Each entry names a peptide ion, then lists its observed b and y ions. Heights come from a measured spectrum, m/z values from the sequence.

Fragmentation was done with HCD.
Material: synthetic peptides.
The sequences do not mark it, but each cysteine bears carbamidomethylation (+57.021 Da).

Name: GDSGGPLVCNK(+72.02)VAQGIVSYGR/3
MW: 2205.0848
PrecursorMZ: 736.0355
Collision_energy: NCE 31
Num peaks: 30
173.056 7 b2
175.119 17 y1
232.140 10 y2
260.088 11 b3
291.156 1 y5^2+
317.109 5 b4
374.131 17 b5
395.204 18 y3
440.238 3 y8^2+
471.183 2 b6
482.236 54 y4
525.291 1 y10^2+
581.304 78 y5
584.267 22 b7
625.349 1 y11^2+
628.801 3 b12^2+
682.370 5 y12^2+
683.336 25 b8
694.388 18 y6
751.410 100 y7
879.468 56 y8
916.988 2 y16^2+
945.499 2 y17^2+
950.505 96 y9
987.983 3 b19^2+
1049.574 29 y10
1157.526 4 b11
1249.690 4 y11
1363.733 1 y12
1625.795 1 b16

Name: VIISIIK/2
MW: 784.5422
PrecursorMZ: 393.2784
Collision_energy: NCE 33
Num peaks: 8
147.113 32 y1
213.160 21 b2
260.197 39 y2
373.281 23 y3
413.276 18 b4
460.313 11 y4
573.397 100 y5
686.481 36 y6

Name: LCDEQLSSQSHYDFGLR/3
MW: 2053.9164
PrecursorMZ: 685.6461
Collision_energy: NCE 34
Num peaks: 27
175.119 46 y1
274.122 48 b2
288.203 5 y2
345.224 18 y3
389.149 25 b3
454.225 15 y7^2+
492.293 92 y4
497.741 15 y8^2+
518.192 7 b4
561.770 8 y9^2+
605.286 25 y10^2+
607.320 37 y5
646.250 14 b5
648.802 65 y11^2+
705.344 45 y12^2+
769.373 14 y13^2+
770.383 72 y6
833.895 17 y14^2+
891.408 38 y15^2+
907.442 54 y7
971.423 21 y16^2+
994.474 70 y8
1122.533 30 y9
1209.565 54 y10
1296.597 100 y11
1409.681 29 y12
1537.739 4 y13

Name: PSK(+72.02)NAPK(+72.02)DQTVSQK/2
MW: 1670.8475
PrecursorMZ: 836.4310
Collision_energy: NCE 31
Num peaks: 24
147.113 18 y1
185.092 11 b2
275.171 3 y2
362.203 68 y3
385.208 20 b3
461.272 18 y4
499.251 52 b4
551.791 16 y9^2+
562.320 20 y5
570.288 36 b5
587.309 13 y10^2+
606.299 20 b10^2+
644.331 12 y11^2+
690.378 29 y6
787.905 6 y13^2+
805.405 17 y7
867.457 4 b7
982.484 9 b8
1005.521 7 y8
1102.574 100 y9
1110.543 2 b9
1173.611 34 y10
1287.654 26 y11
1310.659 2 b11

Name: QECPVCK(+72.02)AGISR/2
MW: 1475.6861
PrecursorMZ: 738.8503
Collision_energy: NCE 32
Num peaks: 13
175.119 41 y1
258.108 72 b2
262.151 68 y2
375.235 14 y3
418.139 2 b3
432.257 100 y4
487.707 2 b7^2+
503.294 82 y5
515.192 3 b4
614.260 6 b5
703.410 59 y6
1045.444 1 b8
1219.592 3 y10

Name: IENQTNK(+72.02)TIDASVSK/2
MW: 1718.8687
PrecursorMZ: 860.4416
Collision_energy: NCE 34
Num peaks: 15
147.113 31 y1
234.145 100 y2
243.134 76 b2
333.213 36 y3
357.177 36 b3
420.245 67 y4
485.235 14 b4
491.282 61 y5
606.309 77 y6
719.393 41 y7
820.441 94 y8
1020.557 66 y9
1134.600 58 y10
1235.648 54 y11
1477.749 11 y13

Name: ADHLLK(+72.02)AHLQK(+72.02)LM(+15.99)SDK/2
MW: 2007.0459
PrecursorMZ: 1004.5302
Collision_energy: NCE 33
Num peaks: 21
147.113 15 y1
324.130 100 b3
349.172 13 y3
437.214 57 b4
496.207 13 y4
550.298 33 b5
700.388 19 b11^2+
750.414 34 b6
809.407 9 y6
821.452 29 b7
911.498 17 y14^2+
958.510 13 b8
1050.550 15 y8
1071.595 12 b9
1187.609 22 y9
1199.653 17 b10
1258.646 25 y10
1399.769 13 b11
1458.762 10 y11
1512.853 11 b12
1571.846 11 y12

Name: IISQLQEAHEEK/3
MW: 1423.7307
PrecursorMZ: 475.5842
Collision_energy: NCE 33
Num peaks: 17
147.113 40 y1
227.175 32 b2
276.155 16 y2
314.207 4 b3
405.198 17 y3
435.701 6 y7^2+
492.243 20 y8^2+
542.257 49 y4
555.350 4 b5
556.273 7 y9^2+
575.299 4 b10^2+
599.789 16 y10^2+
613.294 45 y5
742.337 59 y6
870.395 56 y7
983.479 100 y8
1198.570 6 y10

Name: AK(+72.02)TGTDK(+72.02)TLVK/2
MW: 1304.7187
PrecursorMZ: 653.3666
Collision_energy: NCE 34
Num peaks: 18
147.113 12 y1
246.181 9 y2
272.160 48 b2
359.265 7 y3
373.208 16 b3
430.230 1 b4
438.755 1 y7^2+
460.313 11 y4
531.277 1 b5
617.848 2 y10^2+
646.304 1 b6
660.429 12 y5
775.456 8 y6
846.420 1 b7
876.504 8 y7
933.525 43 y8
947.468 1 b8
1034.573 100 y9

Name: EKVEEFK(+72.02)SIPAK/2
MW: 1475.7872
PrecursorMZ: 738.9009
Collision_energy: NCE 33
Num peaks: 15
147.113 38 y1
218.150 20 y2
258.145 19 b2
315.203 100 y3
357.213 25 b3
428.287 10 y4
515.319 12 y5
715.435 8 y6
762.367 7 b6
862.503 15 y7
962.483 8 b7
991.546 12 y8
1120.589 39 y9
1162.599 4 b9
1219.657 32 y10

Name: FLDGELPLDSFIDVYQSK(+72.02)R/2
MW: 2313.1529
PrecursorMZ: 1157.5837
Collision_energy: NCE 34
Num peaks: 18
175.119 17 y1
261.160 16 b2
375.235 5 y2
376.187 11 b3
433.208 4 b4
462.267 10 y3
562.251 10 b5
590.326 11 y4
753.389 26 y5
852.457 41 y6
967.484 30 y7
1080.568 17 y8
1227.637 15 y9
1314.669 46 y10
1429.696 21 y11
1542.780 7 y12
1639.833 100 y13
1752.917 8 y14

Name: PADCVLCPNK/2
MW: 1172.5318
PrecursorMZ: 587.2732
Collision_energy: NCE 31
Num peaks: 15
147.113 100 y1
169.097 49 b2
284.124 43 b3
358.208 45 y3
444.155 29 b4
503.228 12 y8^2+
518.239 27 y4
543.223 28 b5
631.323 16 y5
656.307 6 b6
730.392 16 y6
816.338 21 b7
890.422 23 y7
1005.449 31 y8
1076.486 63 y9